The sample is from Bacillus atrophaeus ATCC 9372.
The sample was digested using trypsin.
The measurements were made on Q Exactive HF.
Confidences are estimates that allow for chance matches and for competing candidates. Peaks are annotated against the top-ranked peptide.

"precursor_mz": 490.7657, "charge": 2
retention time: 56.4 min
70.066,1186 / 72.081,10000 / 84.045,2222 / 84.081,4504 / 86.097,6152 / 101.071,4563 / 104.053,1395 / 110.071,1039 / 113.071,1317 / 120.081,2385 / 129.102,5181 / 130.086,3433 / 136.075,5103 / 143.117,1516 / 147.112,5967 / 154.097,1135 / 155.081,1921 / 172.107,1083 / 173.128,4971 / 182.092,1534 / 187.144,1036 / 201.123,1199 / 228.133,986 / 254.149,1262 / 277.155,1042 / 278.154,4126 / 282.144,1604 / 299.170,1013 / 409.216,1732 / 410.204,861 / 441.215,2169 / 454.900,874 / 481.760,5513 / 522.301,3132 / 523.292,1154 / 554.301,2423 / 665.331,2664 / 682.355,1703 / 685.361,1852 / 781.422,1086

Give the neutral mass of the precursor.
First m/z − 1.00728, then × 2: 979.517 Da.

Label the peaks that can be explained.
147.112 y1, 278.154 y2, 441.215 y3, 554.301 y4, 682.355 y5, 781.422 y6, 299.170 b3, 129.102 y1-H2O, 130.086 y1-NH3, 665.331 y5-NH3, 182.092 b2-H2O, 282.144 b3-NH3, 409.216 b4-H2O, 410.204 b4-NH3, 522.301 b5-H2O, 523.292 b5-NH3, 685.361 b6-H2O, 101.071 a1, 172.107 a2, 481.760 precursor-H2O++, 228.133 internal VQ, 277.155 internal LY, 72.081 V immonium, 84.045 Q-NH3 immonium, 84.081 K-NH3 immonium, 86.097 L/I immonium, 104.053 M immonium, 136.075 Y immonium

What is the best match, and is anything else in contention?
* QAVQLYMK (0.99)

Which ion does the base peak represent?
mz=72.081; ion=V immonium; description=the immonium ion of valine